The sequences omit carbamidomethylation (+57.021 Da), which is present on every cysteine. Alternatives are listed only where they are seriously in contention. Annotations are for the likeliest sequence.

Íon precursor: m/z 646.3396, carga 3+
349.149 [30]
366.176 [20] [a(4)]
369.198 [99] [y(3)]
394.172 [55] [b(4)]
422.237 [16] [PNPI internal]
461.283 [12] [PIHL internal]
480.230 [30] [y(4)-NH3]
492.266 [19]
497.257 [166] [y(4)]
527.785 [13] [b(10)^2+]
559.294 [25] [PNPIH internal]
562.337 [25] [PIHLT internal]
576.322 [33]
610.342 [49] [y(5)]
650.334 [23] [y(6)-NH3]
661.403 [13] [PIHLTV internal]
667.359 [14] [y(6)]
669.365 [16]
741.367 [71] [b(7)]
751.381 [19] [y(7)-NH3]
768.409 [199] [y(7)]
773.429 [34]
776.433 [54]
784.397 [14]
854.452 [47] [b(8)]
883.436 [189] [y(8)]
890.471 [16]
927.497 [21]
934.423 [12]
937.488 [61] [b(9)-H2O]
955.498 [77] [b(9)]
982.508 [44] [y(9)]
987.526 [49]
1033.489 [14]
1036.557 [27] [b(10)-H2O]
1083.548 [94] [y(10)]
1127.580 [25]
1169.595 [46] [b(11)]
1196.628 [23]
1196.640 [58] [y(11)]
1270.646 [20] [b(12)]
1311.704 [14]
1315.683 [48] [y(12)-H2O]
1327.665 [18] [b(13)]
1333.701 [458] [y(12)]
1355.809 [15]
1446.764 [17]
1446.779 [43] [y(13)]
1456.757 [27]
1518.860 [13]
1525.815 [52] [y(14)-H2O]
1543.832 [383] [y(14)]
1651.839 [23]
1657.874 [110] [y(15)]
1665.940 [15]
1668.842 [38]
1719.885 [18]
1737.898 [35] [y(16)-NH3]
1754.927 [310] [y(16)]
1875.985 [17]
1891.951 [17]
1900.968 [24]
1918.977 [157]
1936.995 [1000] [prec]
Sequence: (-18.01)-EAPNPIHLTVDTGLQHGR (70%)
Measured neutral mass: 1935.997 Da

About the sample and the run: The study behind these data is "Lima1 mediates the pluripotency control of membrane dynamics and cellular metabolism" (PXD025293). The sample was taken from Mus musculus. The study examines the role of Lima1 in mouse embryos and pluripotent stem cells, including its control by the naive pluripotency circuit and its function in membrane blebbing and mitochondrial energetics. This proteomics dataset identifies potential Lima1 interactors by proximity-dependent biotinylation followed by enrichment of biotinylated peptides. Sample details: treatment: proximity-dependent biotinylation of Lima1 interactors; extract: anti-biotin antibody enrichment of biotinylated peptides. Proteins were subjected to digestion with trypsin. Instrument for these spectra: timsTOF Pro. The software merged each recognised isotope cluster into one peak at charge 1.